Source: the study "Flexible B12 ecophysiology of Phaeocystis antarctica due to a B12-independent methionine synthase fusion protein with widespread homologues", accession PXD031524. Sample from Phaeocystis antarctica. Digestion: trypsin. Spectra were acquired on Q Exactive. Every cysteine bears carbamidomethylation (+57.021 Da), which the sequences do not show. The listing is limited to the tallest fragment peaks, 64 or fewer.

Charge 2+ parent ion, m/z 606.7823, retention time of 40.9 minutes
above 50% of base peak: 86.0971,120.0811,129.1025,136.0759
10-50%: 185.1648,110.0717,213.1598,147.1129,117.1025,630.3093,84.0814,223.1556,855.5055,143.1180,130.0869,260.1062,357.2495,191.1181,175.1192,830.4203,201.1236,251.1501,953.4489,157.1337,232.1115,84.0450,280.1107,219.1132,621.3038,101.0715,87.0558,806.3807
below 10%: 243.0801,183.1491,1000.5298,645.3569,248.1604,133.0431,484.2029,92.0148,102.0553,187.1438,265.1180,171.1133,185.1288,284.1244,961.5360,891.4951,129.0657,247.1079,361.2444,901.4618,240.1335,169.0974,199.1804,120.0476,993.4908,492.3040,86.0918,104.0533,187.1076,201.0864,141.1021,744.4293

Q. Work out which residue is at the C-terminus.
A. Lysine, written K.

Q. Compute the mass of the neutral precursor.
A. With 1.00728 as the proton mass, (m/z − 1.00728) × 2 = 1211.550 Da.

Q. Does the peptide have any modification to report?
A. No modification to report.

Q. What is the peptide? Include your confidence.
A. VCFNDTDLTK - 99%

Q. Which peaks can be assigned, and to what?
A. 147.11: y1 | 248.16: y2 | 361.24: y3 | 806.38: y7 | 953.45: y8 | 260.11: b2 | 129.10: y1-H2O | 130.09: y1-NH3 | 232.11: a2 | 84.08: imm. K-NH3 | 86.10: imm. L/I | 87.06: imm. N | 120.08: imm. F | 133.04: imm. C(cam)

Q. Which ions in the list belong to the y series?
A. y1, y2, y3, y7 and y8.

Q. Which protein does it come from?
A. carbamoyl-phosphate synthase (ammonia) (PANT1444_LOCUS1859, A0A7S0E0L7), residues 255 to 264.

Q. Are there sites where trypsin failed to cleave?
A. Zero.